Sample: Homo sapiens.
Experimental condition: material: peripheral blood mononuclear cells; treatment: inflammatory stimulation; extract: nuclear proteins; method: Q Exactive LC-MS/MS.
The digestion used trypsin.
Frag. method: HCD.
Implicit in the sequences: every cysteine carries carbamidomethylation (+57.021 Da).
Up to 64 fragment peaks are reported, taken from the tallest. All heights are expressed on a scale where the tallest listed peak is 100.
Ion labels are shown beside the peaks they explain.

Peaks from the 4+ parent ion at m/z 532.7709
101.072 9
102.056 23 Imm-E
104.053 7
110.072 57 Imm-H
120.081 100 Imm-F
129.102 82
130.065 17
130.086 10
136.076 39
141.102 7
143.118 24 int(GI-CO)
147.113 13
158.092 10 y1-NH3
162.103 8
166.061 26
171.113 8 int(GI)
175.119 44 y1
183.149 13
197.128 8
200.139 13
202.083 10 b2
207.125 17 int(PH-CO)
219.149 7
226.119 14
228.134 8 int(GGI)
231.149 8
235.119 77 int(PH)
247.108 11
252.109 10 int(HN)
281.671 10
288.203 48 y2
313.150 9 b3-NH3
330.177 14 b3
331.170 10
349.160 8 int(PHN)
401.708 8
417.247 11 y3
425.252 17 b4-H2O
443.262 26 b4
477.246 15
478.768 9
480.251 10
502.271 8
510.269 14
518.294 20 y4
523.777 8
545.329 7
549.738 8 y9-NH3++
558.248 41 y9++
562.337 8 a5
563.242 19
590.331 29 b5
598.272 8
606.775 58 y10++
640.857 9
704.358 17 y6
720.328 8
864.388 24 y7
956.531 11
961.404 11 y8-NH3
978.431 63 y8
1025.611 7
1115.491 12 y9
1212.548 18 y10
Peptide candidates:
1. SNKIFVGGIPHNCGETELR	99%
Modifications: only the fixed ones | Molecular formula: C91H146N28O29S | Calculated monoisotopic mass: 2127.0531 Da | Bonds covered: 13 of 18 | Protein match: DAZ-associated protein 1 (DAZAP1, Q96EP5) | Location: 112-130 | Species: Homo sapiens